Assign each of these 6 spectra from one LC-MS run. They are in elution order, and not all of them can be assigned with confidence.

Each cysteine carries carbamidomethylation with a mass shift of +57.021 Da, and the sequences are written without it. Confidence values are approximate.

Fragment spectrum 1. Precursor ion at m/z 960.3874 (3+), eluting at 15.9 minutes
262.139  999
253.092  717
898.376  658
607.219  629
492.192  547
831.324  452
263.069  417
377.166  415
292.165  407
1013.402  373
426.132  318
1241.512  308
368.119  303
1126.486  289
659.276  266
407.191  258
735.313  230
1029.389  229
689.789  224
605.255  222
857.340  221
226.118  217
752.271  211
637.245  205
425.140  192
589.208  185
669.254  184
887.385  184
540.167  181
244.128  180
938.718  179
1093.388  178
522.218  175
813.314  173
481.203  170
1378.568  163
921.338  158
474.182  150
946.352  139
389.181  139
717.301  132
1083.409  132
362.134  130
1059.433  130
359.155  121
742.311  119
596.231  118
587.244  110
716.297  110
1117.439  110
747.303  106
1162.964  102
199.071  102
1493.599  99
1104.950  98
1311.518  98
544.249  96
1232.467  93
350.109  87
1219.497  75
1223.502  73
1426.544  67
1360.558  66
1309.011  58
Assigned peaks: -
Assignment: unassigned

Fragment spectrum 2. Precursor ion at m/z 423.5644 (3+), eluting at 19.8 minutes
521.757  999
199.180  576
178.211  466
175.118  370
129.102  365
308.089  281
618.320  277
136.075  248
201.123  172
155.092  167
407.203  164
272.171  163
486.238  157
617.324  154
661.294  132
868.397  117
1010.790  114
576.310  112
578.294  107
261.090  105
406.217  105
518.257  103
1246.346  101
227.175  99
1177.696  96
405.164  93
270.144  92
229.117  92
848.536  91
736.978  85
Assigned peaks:
| m/z | ion |
|---|---|
| 175.118 | y1 |
| 199.180 | a2 |
| 227.175 | b2 |
| 486.238 | y8²⁺ |
| 521.757 | y9²⁺ |
| 578.294 | y10²⁺ |
| 661.294 | y5 |
Assignment: LIAGPRPEMER (0.95)

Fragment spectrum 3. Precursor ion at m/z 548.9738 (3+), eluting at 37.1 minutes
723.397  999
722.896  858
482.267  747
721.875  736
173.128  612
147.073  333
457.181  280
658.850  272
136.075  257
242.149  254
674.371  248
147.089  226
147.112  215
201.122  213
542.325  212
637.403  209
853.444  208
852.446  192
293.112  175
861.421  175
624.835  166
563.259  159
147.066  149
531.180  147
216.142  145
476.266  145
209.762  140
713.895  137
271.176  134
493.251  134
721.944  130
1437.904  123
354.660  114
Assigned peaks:
| m/z | ion |
|---|---|
| 147.112 | y1 |
| 173.128 | a2 |
| 201.122 | b2 |
| 482.267 | y12³⁺ |
| 624.835 | y10²⁺ |
| 674.371 | y11²⁺ |
| 713.895 | y12-H2O²⁺ |
| 722.896 | y12²⁺ |
| 723.397 | y12²⁺ iso1 |
Assignment: SLPVLREDLDRFGK (0.90)

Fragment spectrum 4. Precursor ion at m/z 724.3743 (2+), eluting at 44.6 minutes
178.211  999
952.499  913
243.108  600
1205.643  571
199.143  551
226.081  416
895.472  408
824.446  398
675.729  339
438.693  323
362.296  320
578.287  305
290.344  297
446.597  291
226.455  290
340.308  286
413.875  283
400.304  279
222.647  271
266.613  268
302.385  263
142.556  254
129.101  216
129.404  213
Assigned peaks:
| m/z | ion |
|---|---|
| 226.081 | b2-NH3 |
| 243.108 | b2 |
| 824.446 | y8 |
| 895.472 | y9 |
| 952.499 | y10 |
| 1205.643 | y13 |
Assignment: NQGPVGAVGFAAGFR (0.90)

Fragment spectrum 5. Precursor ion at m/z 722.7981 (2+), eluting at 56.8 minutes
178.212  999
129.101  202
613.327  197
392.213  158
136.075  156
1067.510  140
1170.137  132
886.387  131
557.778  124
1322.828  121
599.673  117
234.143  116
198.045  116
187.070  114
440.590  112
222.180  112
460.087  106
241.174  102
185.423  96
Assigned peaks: -
Assignment: unknown

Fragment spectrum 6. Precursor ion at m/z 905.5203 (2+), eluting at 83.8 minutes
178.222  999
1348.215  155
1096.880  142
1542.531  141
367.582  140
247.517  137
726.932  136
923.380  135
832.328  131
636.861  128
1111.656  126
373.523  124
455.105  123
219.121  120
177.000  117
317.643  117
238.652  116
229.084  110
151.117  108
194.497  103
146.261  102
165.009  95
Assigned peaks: -
Assignment: unassigned

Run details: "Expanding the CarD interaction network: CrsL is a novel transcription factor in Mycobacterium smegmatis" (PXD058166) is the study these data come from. The sample derives from Mycolicibacterium smegmatis. FLAG pull-downs were used to find interaction partners of the essential transcription factor CarD and of ApeB in Mycobacterium smegmatis. Eluates from CarD-FLAG, ApeB-FLAG and untagged wild-type strains were analysed at exponential and stationary growth phase, one run each. Protein digestion was performed with trypsin. MS/MS on Orbitrap Fusion Lumos, fragmentation by HCD.